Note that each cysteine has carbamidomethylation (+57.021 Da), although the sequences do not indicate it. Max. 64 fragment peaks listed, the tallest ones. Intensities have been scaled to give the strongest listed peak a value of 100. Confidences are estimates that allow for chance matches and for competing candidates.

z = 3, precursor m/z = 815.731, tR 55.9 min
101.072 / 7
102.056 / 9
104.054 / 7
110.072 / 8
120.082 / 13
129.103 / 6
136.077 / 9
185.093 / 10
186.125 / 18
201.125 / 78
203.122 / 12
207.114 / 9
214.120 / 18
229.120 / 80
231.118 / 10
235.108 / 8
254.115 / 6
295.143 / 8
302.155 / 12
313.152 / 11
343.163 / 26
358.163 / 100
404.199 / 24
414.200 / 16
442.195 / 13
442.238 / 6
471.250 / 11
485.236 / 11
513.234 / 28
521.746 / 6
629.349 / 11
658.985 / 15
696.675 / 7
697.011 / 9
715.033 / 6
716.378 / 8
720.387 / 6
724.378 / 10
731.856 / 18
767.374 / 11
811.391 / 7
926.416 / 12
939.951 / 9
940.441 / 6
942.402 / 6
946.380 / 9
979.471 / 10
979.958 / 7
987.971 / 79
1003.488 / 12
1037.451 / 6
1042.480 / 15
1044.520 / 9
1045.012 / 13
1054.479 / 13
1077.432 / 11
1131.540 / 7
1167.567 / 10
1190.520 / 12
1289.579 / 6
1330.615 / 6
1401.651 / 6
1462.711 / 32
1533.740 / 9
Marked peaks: 404.20 = y3 +PCK | 629.35 = y5 +PK | 716.38 = y6 +S | 1003.49 = y9 +GTE | 1131.54 = y10 +Q | 1462.71 = y13 +PSF | 731.86 = y13++ | 1533.74 = y14 +A | 767.37 = y14++ | 987.97 = y18++ | 1044.52 = y19++ +L | 696.68 = y19+++ | 229.12 = b2 +DL | 358.16 = b3 +E | 471.25 = b4 +L | 1167.57 = b11 | 129.10 = y1-H2O | 979.47 = y18-NH3++ | 201.13 = a2 | 185.09 = int PS | 207.11 = int SF-CO | 235.11 = int SF | 295.14 = int PSQ-H2O | 313.15 = int PSQ | 442.20 = int PSQE | 513.23 = int PSQEA | 101.07 = Q immonium | 102.06 = E immonium | 120.08 = F immonium | 697.01 = y19+++ 13C
Plausible peptides: {"DLELPSQEAPSFQGTESPKPCK": "99%"}
Explained intensity: 65%
Backbone bonds with an ion: 11 of 21
Taxon: Homo sapiens
Neutral mass: 2444.171 Da

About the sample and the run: The sample material stems from Homo sapiens. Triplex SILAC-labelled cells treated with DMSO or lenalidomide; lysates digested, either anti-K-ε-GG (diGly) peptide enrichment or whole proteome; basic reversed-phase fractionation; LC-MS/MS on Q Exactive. Sample details: extract: whole proteome; method: triplex SILAC (light/medium/heavy), basic reversed-phase fractionation, Q Exactive; silac mix: light DMSO, medium lenalidomide 1 uM, heavy lenalidomide 10 uM; fraction: 21. The digest was prepared with trypsin. MS/MS fragmentation: HCD.